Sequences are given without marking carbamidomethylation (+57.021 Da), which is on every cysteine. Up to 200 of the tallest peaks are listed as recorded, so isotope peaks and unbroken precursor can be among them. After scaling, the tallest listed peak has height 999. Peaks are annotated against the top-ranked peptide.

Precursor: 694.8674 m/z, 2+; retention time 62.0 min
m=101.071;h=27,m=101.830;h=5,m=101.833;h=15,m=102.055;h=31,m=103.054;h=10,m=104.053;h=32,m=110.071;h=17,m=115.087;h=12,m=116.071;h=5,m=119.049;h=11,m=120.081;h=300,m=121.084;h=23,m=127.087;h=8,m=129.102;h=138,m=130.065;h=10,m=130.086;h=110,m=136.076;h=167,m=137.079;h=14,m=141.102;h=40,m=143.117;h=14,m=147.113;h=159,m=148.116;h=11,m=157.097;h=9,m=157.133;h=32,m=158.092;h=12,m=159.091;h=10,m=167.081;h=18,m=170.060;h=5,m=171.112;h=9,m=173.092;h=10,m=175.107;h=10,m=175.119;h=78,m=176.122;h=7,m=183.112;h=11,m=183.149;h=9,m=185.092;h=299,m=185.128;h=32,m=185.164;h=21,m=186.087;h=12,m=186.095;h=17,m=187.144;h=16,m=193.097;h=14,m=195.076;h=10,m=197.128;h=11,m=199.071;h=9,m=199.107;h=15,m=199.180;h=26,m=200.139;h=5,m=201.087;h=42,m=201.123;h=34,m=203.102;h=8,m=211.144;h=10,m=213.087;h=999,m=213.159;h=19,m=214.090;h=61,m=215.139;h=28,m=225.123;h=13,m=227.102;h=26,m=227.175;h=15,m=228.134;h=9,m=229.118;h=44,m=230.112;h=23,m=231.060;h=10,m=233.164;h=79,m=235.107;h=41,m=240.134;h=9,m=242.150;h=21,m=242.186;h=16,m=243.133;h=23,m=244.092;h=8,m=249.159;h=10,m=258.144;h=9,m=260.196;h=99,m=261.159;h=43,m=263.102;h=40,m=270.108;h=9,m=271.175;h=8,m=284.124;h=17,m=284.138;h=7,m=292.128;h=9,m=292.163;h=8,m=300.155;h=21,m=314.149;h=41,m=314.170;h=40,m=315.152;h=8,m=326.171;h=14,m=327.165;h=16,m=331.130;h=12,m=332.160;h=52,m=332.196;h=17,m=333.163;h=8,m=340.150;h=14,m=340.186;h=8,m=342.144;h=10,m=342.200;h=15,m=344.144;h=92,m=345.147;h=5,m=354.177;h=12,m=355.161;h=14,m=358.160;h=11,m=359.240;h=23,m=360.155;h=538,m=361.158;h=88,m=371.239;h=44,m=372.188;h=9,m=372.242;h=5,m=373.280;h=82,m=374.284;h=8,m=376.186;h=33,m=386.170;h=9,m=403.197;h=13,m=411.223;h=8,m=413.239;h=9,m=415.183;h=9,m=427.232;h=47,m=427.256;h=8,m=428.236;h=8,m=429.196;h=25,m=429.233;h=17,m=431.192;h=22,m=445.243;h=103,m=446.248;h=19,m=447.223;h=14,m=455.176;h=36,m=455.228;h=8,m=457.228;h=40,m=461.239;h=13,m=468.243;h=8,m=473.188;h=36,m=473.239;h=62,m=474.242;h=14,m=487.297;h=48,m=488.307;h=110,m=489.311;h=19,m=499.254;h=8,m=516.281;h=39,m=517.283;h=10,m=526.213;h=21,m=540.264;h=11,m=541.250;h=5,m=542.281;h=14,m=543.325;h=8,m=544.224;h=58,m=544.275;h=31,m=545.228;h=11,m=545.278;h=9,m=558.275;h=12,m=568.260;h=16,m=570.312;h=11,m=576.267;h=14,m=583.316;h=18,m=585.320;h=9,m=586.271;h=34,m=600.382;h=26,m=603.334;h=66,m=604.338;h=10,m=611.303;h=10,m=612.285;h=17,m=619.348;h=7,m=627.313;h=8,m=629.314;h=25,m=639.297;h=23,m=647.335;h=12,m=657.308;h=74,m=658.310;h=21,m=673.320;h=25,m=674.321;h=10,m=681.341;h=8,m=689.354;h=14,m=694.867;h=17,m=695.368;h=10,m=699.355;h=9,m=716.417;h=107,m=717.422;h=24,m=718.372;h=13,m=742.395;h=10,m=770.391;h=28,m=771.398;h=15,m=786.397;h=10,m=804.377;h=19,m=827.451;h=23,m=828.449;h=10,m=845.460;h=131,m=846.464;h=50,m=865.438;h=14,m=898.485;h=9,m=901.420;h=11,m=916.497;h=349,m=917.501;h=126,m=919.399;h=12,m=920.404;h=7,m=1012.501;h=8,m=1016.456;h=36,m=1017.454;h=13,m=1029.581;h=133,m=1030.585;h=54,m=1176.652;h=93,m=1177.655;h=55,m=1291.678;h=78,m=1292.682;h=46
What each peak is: 147.113: y1, 260.196: y2, 373.280: y3, 488.307: y4, 603.334: y5, 716.417: y6, 845.460: y7, 916.497: y8, 1029.581: y9, 1176.652: y10, 1291.678: y11, 213.087: b2, 360.155: b3, 473.239: b4, 544.275: b5, 673.320: b6, 786.397: b7, 1016.456: b9, 129.102: y1-H2O, 130.086: y1-NH3, 242.186: y2-H2O, 585.320: y5-H2O, 827.451: y7-H2O, 898.485: y8-H2O, 195.076: b2-H2O, 342.144: b3-H2O, 455.228: b4-H2O, 185.092: a2, 332.160: a3, 445.243: a4, 516.281: a5, 694.867: precursor(2+), 157.133: internal-LA-CO, 173.092: internal-AE-CO, 185.128: internal-LA, 199.180: internal-LL-CO, 201.087: internal-AE, 201.123: internal-LD-CO, 215.139: internal-EL-CO, 225.123: internal-EL-H2O, 227.175: internal-LL, 229.118: internal-LD, 231.060: internal-DD, 233.164: internal-FL-CO, 235.107: internal-DF-CO, 243.133: internal-EL, 261.159: internal-FL, 263.102: internal-DF, 314.170: internal-LAE, 332.196: internal-FLA, 340.150: internal-ELD-H2O, 342.200: internal-DLL, 344.144: internal-LDD, 358.160: internal-ELD, 376.186: internal-DFL, 427.256: internal-LAEL, 429.196: internal-AELD, 447.223: internal-DFLA, 457.228: internal-LDDL, 461.239: internal-FLAE, 473.188: internal-ELDD, 102.055: imm E, 120.081: imm F, 121.084: imm F iso1, 148.116: y1 iso1, 214.090: b2 iso1, 333.163: a3 iso1, 345.147: internal-LDD iso1, 361.158: b3 iso1, 374.284: y3 iso1, 446.248: a4 iso1, 474.242: b4 iso1, 489.311: y4 iso1, 517.283: a5 iso1, 545.278: b5 iso1, 604.338: y5 iso1, 674.321: b6 iso1, 695.368: precursor(2+) iso1, 717.422: y6 iso1, 828.449: y7-H2O iso1, 846.464: y7 iso1, 917.501: y8 iso1, 1017.454: b9 iso1, 1030.585: y9 iso1, 1177.655: y10 iso1, 1292.682: y11 iso1
Rank 1: PDFLAELDDLLK - 99%
Calculated monoisotopic mass: 1387.7235 Da
Explained intensity: 75%
Cleavages seen: 11 of 11
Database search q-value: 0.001
Organism: Acetivibrio thermocellus
Observed mass: 1387.720 Da
Residues the ladder does not order: none

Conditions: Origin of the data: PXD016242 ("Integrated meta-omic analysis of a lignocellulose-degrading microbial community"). Sample conditions: organism: SEM1b microbial consortium (Ruminiclostridium thermocellum, Coprothermobacter proteolyticus, Methanothermobacter thermautotrophicus and others); material: cells from culture; medium: spruce cellulose medium; time: 18 h. Digestion was done with trypsin. The measurements used Q Exactive as the mass spectrometer and HCD for fragmentation.